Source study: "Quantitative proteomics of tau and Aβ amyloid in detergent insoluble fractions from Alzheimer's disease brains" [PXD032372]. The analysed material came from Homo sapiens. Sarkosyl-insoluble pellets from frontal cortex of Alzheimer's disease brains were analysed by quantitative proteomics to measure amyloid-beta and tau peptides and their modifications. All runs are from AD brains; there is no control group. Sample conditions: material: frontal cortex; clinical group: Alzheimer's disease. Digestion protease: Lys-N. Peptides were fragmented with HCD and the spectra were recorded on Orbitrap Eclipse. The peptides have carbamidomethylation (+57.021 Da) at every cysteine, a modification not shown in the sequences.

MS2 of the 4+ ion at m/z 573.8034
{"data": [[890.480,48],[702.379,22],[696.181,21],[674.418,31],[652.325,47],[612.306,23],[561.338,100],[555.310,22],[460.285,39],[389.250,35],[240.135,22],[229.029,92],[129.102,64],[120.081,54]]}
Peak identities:
y3+ +TIR 389.25
y4+ +A 460.29
y5+ +T 561.34
y6+ +L 674.42
y8+ +SE 890.48
b5+ 555.31
b11++ 652.33
b2-H2O+ 240.14
Assignment: KEPSIKCVDM(+15.99)VVSELTATIR - 0.90
Mods: oxidation on M10; Calculated mass: 2291.1865 Da; Precursor error: -0.9 ppm; Bond coverage: 7 of 19; From protein: Isoform 2 of Dynamin-1 (DNM1, Q05193-2); Protein positions: 421-440; Observed mass: 2291.184 Da; Residues the ladder does not order: K1-I5, K6-V11, S13-E14, T18-R20